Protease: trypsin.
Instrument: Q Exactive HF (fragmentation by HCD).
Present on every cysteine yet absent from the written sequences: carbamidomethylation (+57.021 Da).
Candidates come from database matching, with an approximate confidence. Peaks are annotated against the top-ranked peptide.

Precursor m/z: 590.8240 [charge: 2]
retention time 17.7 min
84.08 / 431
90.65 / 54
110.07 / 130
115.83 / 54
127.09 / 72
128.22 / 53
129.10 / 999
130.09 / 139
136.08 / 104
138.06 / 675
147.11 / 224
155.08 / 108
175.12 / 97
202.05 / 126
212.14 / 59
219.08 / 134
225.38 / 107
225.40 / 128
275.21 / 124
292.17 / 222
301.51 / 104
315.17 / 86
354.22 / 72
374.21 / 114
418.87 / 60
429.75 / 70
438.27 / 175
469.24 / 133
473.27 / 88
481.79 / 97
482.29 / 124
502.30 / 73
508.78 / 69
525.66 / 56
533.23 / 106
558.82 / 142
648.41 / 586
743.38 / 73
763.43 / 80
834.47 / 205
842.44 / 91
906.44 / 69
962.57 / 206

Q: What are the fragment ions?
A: [(84.08, "imm. K-NH3"), (129.10, "y1-H2O"), (130.09, "y1-NH3"), (136.08, "imm. Y"), (147.11, "y1"), (155.08, "b2-CH4SO"), (219.08, "b2"), (275.21, "y2"), (315.17, "int(KAD)"), (354.22, "b4-CH4SO"), (374.21, "int(PLY)"), (438.27, "y3"), (469.24, "b5-CH4SO"), (473.27, "y8-NH3++"), (481.79, "y8++"), (502.30, "int(PLYK)"), (533.23, "b5"), (558.82, "precursor-CH4SO++"), (648.41, "y5"), (743.38, "b7"), (763.43, "y6"), (834.47, "y7"), (842.44, "b8-CH4SO"), (906.44, "b8"), (962.57, "y8")]

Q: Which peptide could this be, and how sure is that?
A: AM(ox)KADPLYKK (confident, 99%)

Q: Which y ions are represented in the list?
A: y1, y2, y3, y5, y6, y7 and y8.

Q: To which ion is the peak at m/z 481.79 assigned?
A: m/z: 481.79 | Ion: y8++ | Description: the last 8 residues (KADPLYKK), charge 2+